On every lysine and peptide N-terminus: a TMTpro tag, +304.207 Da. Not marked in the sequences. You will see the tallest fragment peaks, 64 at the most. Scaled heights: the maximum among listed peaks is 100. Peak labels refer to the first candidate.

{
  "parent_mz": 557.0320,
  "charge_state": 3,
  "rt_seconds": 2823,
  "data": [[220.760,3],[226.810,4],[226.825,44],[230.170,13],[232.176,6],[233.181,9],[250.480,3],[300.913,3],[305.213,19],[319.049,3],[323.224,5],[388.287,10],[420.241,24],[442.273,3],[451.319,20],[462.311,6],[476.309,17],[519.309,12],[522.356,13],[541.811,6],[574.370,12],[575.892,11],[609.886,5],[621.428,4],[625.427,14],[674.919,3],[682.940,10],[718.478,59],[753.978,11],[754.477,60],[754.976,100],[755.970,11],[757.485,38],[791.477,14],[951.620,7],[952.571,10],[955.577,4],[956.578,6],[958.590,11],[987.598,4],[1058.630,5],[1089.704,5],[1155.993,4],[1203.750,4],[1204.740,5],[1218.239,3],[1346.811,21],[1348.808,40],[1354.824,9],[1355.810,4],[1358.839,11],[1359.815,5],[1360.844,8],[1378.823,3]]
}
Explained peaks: y1 +K (451.319), y2 +A (522.356), y3 +V (621.428), y4 +P (718.478), y5 2+ +K (575.892), y6 2+ +V (625.427), b1 +D (420.241), b2 +V (519.309), b3 2+ +K (476.309), b5 2+ +PV (574.370), b6 2+ +A (609.886), whole tag (305.213)
Sequence: DVKPVAK (prob. 0.99)
Mods: only the fixed ones; Monoisotopic mass: 1668.0756 Da; Mass error: -0.8 ppm; Explained intensity: 28%; Bond coverage: 6 of 6; Residues the ladder does not order: none

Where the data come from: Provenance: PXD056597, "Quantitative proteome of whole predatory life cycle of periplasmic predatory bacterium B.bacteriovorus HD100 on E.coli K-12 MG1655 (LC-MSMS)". The sample analysed here came from Bdellovibrio bacteriovorus HD100. The sample: strain: HD100 and K-12 MG1655; material: cell pellet; genotype: wild type; medium: Ca/HEPES buffer. Protein cleavage by trypsin. Measurements were performed with Orbitrap Fusion Lumos as the instrument.